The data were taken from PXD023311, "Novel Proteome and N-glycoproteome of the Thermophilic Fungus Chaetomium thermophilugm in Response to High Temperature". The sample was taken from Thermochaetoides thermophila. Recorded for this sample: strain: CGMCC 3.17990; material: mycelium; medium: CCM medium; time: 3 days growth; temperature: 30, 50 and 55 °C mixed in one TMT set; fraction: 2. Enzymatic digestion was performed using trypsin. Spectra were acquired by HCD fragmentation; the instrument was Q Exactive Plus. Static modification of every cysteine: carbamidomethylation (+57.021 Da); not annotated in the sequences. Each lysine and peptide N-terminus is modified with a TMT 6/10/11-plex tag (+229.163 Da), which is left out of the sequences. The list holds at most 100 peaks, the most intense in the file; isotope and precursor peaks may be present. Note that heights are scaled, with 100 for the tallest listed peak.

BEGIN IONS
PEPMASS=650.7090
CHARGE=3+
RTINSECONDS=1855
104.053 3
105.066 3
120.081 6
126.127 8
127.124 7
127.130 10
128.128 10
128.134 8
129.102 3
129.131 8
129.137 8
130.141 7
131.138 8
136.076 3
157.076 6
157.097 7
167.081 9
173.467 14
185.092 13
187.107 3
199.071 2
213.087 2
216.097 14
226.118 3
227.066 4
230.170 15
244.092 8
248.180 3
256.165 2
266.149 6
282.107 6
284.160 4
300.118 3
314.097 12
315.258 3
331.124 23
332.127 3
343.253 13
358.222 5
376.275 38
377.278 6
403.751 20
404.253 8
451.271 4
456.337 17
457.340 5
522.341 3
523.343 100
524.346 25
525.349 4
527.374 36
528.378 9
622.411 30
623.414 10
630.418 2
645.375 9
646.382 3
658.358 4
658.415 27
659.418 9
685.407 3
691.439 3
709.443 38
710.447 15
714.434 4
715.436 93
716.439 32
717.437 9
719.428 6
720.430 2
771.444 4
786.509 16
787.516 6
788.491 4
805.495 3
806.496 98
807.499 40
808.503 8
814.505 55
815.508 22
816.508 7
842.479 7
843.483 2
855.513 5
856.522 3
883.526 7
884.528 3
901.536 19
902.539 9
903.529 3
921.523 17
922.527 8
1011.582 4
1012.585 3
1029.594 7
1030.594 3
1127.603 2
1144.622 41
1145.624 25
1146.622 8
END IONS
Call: LLAMGVSQDPSVFK (99%)
Chemical formula: C83[13C]8H150N18[15N]2O24S
Precursor error: -0.5 ppm
Matched intensity: 90%
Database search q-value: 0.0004
Protein: Septin-like protein (CTHT_0032480, G0S572)
Residues: 476-489
Neutral mass: 1949.105 Da
Matched peaks: M immonium at 104.05, F immonium at 120.08, tag reporter at 126.13, tag reporter at 127.12, tag reporter at 127.13, tag reporter at 128.13, tag reporter at 128.13, int GV-CO at 129.10, tag reporter at 129.13, tag reporter at 129.14, tag reporter at 130.14, tag reporter at 131.14, int GV at 157.10, int PS-H2O at 167.08, int PS at 185.09, int VS at 187.11, int DP at 213.09, int SQ at 216.10, cleaved tag at 230.17, int QD at 244.09, int PSV-H2O at 266.15, int DPS-H2O at 282.11, int PSV at 284.16, int DPS at 300.12, a1 at 315.26, int SQD at 331.12, int SQD iso1 at 332.13, b1 at 343.25, y1 at 376.28, y1 iso1 at 377.28, y5++ at 403.75, y5++ iso1 at 404.25, b2 at 456.34, b2 iso1 at 457.34, y2 at 523.34, y2 iso1 at 524.35, y2 iso2 at 525.35, b3 at 527.37, b3 iso1 at 528.38, y3 at 622.41, y3 iso1 at 623.41, a4 at 630.42, b4 at 658.42, b4 iso1 at 659.42, y4-H2O at 691.44, y4 at 709.44, y4 iso1 at 710.45, b5 at 715.44, b5 iso1 at 716.44, b5 iso2 at 717.44, a6 at 786.51, a6 iso1 at 787.52, y5-H2O at 788.49, y5 at 806.50, y5 iso1 at 807.50, y5 iso2 at 808.50, b6 at 814.51, b6 iso1 at 815.51, b6 iso2 at 816.51, b7-H2O at 883.53, b7-H2O iso1 at 884.53, b7 at 901.54, b7 iso1 at 902.54, y6 at 921.52, y6 iso1 at 922.53, b8-H2O at 1011.58, b8-H2O iso1 at 1012.59, b8 at 1029.59, b8 iso1 at 1030.59, b9-NH3 at 1127.60, b9 at 1144.62, b9 iso1 at 1145.62, b9 iso2 at 1146.62